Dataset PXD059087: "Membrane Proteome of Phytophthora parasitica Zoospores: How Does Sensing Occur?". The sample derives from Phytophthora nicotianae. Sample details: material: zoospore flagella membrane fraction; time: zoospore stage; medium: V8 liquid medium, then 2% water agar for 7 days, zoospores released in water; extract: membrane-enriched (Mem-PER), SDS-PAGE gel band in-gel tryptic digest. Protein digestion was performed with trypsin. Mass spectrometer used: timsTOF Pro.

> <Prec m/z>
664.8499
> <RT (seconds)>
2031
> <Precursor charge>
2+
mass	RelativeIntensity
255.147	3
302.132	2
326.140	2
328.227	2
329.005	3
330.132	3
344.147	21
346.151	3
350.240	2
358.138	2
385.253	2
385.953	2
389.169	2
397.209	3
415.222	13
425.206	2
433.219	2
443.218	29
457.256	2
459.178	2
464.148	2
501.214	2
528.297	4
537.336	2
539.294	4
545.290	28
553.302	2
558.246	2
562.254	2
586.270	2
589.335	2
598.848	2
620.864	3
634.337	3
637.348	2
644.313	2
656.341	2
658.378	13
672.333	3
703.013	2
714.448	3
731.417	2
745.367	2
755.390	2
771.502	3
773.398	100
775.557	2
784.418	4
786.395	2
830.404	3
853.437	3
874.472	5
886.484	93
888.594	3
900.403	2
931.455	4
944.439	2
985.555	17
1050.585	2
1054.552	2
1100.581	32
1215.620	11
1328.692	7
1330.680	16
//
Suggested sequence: LDDVIDLC(+57.02)IPR
Confidence: 0.99
Other possibilities: none found
Calculated monoisotopic mass: 1327.6806 Da
Mass error: +3.5 ppm
Neutral mass: 1327.685 Da
Assignments: 385.253: y3 | 545.290: y4 | 658.378: y5 | 773.398: y6 | 886.484: y7 | 985.555: y8 | 1100.581: y9 | 1215.620: y10 | 344.147: b3 | 443.218: b4 | 784.418: b7 | 944.439: b8 | 255.147: y2-NH3 | 755.390: y6-H2O | 326.140: b3-H2O | 425.206: b4-H2O | 415.222: a4 | 656.341: precursor-NH3²⁺ | 1328.692: precursor | 330.132: int. DDV